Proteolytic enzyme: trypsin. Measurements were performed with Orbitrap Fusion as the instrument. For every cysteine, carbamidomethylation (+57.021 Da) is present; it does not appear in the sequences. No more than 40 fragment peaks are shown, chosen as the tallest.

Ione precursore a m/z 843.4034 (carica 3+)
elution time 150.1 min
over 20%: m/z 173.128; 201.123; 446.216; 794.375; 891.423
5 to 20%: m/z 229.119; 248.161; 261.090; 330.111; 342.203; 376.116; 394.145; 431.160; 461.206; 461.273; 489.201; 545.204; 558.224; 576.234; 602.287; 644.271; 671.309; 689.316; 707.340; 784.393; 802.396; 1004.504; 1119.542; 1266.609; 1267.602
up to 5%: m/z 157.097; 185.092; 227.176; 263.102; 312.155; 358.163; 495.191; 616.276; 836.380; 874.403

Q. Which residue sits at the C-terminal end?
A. That is lysine (K).

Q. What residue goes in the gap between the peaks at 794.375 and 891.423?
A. The separation is 97.048, consistent with proline (P) at residue mass 97.053.

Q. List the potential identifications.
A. SIMEDILLDTMFDLPSMDNVTK, 0.95

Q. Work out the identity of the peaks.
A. 157.097 internal PS-CO; 173.128 a2; 185.092 internal PS; 201.123 b2; 227.176 internal IL; 229.119 internal DI; 248.161 y2; 261.090 internal ME; 263.102 internal FD; 342.203 internal DIL; 358.163 internal EDI; 376.116 internal MED; 394.145 internal MFD; 431.160 internal PSMD; 446.216 y8++; 461.206 b4; 461.273 y4; 489.201 internal IMED; 495.191 internal DTMF; 545.204 internal PSMDN; 558.224 b5-H2O; 576.234 b5; 644.271 internal PSMDNV; 671.309 b6-H2O; 689.316 b6; 707.340 y6; 784.393 b7-H2O; 794.375 y7; 802.396 b7; 874.403 y8-NH3; 891.423 y8; 1004.504 y9; 1119.542 y10; 1266.609 y11; 1267.602 y11 13C

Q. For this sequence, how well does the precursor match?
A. Calculated m/z: 843.4038; error: -0.5 ppm.

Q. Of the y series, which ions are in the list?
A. y2, y4, y6, y7, y8, y9, y10 and y11.